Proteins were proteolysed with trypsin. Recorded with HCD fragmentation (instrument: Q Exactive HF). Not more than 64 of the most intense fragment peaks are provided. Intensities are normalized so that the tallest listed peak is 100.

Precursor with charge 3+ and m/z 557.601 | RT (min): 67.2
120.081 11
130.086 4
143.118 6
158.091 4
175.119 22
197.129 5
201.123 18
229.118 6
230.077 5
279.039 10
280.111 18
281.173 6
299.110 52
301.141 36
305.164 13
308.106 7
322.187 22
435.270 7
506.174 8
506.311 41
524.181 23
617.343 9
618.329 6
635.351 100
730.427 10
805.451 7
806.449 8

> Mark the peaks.
175.119 -> y1 +R, 322.187 -> y2 +F, 435.270 -> y3 +L, 506.311 -> y4 +A, 635.351 -> y5 +E, 805.451 -> y7 +GI, 308.106 -> b2 +C(cam)F, 524.181 -> b4 +TD, 158.091 -> y1-NH3, 305.164 -> y2-NH3, 617.343 -> y5-H2O, 618.329 -> y5-NH3, 730.427 -> y6-H2O, 506.174 -> b4-H2O, 280.111 -> a2, 201.123 -> int DI-CO, 229.118 -> int DI, 230.077 -> int ND, 120.081 -> imm(F)

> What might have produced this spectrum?
C(cam)FTDINDGIEALFR
How sure: 99%

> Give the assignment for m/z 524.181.
The peak at m/z 524.181 belongs to b4, i.e. the first 4 residues (CFTD), charge 1+.

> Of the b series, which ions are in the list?
b2 and b4.